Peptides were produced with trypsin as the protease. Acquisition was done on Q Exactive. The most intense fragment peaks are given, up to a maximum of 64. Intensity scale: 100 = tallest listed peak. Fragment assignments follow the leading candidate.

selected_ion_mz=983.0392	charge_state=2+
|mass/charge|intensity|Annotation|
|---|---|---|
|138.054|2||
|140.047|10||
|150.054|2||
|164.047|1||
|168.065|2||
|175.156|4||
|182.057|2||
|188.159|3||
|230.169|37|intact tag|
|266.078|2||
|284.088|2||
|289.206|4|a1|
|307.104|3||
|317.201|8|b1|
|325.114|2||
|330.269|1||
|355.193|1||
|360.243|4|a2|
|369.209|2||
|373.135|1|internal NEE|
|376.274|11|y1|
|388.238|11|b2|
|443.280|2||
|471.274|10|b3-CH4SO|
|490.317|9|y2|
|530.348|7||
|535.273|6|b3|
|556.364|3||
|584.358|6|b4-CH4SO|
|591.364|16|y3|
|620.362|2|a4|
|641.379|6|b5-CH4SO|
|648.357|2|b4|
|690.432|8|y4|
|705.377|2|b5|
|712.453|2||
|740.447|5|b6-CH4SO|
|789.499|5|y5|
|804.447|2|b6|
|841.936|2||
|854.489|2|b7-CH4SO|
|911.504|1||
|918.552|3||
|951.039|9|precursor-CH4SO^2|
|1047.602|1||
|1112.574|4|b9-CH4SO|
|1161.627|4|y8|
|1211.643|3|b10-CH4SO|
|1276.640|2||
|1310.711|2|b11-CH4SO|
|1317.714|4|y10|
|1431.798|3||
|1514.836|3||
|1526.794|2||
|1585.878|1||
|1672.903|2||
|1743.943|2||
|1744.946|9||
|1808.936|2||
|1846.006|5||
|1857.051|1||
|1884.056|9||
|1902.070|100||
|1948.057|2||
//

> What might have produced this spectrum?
{"[+229.1629]-SAM[+15.9949]IGVNEEVVTNK[+229.1629]": "99%"}

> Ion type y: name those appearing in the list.
y1, y2, y3, y4, y5, y8 and y10.

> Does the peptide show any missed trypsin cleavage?
Missed cleavages: none.

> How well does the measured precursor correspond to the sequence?
We calculate m/z 983.0400, so the error is -0.8 ppm.